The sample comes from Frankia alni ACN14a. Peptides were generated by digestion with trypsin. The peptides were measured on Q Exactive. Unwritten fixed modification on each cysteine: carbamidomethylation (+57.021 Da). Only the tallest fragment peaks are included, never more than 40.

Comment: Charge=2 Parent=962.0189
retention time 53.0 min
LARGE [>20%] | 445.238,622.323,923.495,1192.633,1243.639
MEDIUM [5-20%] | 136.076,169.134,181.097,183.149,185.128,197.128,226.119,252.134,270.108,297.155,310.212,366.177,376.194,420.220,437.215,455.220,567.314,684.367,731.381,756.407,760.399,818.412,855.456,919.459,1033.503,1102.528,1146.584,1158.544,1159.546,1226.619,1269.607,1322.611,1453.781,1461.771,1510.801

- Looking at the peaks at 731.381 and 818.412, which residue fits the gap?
  The peaks are 87.031 apart, matching serine (S) with residue mass 87.032.

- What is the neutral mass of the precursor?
  Multiplying (m/z − 1.00728) by 2 gives a neutral mass of 1922.023 Da.

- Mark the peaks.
  y4 (376.19), y8 (731.38), y9 +S (818.41), y10 +T (919.46), y11 +N (1033.50), y12 +L (1146.58), y13 +P (1243.64), y13 2+ (622.32), y15 +PL (1453.78), y16 +G (1510.80), b2 +IA (185.13), b6 (567.31), y13-NH3 (1226.62), int DGP (270.11)

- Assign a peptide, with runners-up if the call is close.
  #1 IALDGPLPLNTSGGQLSGGR (0.99)

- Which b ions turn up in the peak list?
  b2 and b6.

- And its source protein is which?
  Diterpenoid dioxygenase (ditF, Q0RK23), residues 328 to 347.